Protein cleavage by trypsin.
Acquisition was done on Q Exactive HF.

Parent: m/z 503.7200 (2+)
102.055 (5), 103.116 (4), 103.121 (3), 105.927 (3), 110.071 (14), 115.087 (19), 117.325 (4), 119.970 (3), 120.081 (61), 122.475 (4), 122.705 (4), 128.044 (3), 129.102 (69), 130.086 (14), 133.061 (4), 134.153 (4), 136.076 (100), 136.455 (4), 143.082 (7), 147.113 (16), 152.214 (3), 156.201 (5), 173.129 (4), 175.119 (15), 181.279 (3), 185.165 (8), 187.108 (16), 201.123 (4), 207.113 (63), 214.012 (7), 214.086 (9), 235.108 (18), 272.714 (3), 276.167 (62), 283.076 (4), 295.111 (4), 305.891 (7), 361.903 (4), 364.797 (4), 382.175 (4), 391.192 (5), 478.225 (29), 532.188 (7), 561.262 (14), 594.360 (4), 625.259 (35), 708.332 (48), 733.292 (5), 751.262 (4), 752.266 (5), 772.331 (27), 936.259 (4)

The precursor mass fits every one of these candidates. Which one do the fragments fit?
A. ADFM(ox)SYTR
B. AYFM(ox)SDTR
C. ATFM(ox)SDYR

Pick B, AYFM(ox)SDTR. Ion types: b and y; matched: 2 for A, 8 for B and 1 for C.

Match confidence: 0.99
Peaks accounted for: 120.081 is immonium F; 136.076 is immonium Y; 175.119 is y1; 207.113 is a2; 235.108 is b2; 276.167 is y2; 295.111 is int FM(ox); 382.175 is b3; 391.192 is y3; 478.225 is y4; 561.262 is y5-CH4SO; 625.259 is y5; 708.332 is y6-CH4SO; 772.331 is y6